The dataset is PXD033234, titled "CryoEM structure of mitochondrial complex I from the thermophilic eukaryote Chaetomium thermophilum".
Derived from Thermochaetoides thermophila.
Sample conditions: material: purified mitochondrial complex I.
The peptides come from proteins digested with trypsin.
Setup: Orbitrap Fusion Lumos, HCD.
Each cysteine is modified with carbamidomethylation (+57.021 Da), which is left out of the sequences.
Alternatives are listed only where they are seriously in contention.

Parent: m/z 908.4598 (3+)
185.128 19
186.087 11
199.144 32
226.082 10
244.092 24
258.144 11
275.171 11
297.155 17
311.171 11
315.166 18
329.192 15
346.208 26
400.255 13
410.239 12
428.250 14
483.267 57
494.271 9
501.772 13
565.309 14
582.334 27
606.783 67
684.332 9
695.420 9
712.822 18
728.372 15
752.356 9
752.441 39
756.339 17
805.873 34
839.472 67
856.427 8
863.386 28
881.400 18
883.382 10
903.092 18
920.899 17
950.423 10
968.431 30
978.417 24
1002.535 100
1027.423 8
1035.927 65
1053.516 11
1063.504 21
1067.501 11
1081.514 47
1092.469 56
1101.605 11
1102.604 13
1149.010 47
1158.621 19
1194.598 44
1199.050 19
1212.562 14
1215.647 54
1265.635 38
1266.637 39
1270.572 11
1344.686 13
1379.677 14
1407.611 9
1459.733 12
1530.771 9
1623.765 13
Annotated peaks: 275.171 (y2 +QK), 346.208 (y3 +A), 483.267 (y4 +H), 582.334 (y5 +V), 695.420 (y6 +L), 752.441 (y7 +G), 839.472 (y8 +S), 1002.535 (y9 +Y), 501.772 (y9^2), 1101.605 (y10 +V), 1158.621 (y11 +G), 1215.647 (y12 +G), 1344.686 (y13 +E), 199.144 (b2 +VV), 752.356 (b7), 881.400 (b8 +E), 968.431 (b9 +S), 1081.514 (b10 +L), 1194.598 (b11 +L), 1265.635 (b12 +A), 1379.677 (b13 +N), 258.144 (y2-17), 565.309 (y5-17), 863.386 (b8-18), 950.423 (b9-18), 1063.504 (b10-18), 1053.516 (a10), 185.128 (internal-LA), 186.087 (internal-AN), 226.082 (internal-NE-18), 244.092 (internal-NE), 1102.604 (y10 iso1), 1266.637 (b12 iso1)
Peptide call: VVEEGTHESLLANEGGVYSGLVHAQK
Chance of being right: 99%
Modifications: none; Chemical formula: C118H187N33O41; Monoisotopic mass: 2722.3562 Da; Matched intensity: 59%; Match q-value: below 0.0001; Taxon: Chaetomium thermophilum; Measured neutral mass: 2722.358 Da; Residues the ladder does not order: E3-H7, Q25-K26